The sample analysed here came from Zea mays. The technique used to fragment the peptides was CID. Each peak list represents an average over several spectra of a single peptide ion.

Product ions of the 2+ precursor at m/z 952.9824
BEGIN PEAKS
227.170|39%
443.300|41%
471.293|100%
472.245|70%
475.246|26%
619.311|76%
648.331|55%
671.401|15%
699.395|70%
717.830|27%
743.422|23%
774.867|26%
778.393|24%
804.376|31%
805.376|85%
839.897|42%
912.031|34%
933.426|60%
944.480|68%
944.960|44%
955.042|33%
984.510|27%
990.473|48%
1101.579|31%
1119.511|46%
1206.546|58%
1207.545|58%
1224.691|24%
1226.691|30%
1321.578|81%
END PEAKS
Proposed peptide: ILMLLDSWQDAFGGPGGK, 0.99
Modified residues: none | Chemical formula: C87H133N21O25S | Calculated monoisotopic mass: 1903.9502 Da | Explained intensity: 67% | Residues whose order the peaks leave open: M3-L4, D10-A11, G13-K18
Explained peaks:
BEGIN PEAKS
227.170|39% = b(2)+
443.300|41% = a(4)+
471.293|100% = b(4)+
472.245|70% = y(6)+
475.246|26% = unassigned
619.311|76% = y(7)+
648.331|55% = unassigned
671.401|15% = a(6)+
699.395|70% = b(6)+
717.830|27% = y(14)++
743.422|23% = unassigned
774.867|26% = unassigned
778.393|24% = unassigned
804.376|31% = unassigned
805.376|85% = y(9)+
839.897|42% = y(16)++
912.031|34% = unassigned
933.426|60% = y(10)+
944.480|68% = precursor-NH3++
944.960|44% = unassigned
955.042|33% = unassigned
984.510|27% = unassigned
990.473|48% = unassigned
1101.579|31% = unassigned
1119.511|46% = y(11)+
1206.546|58% = y(12)+
1207.545|58% = y(12)+ isotope
1224.691|24% = unassigned
1226.691|30% = unassigned
1321.578|81% = y(13)+
END PEAKS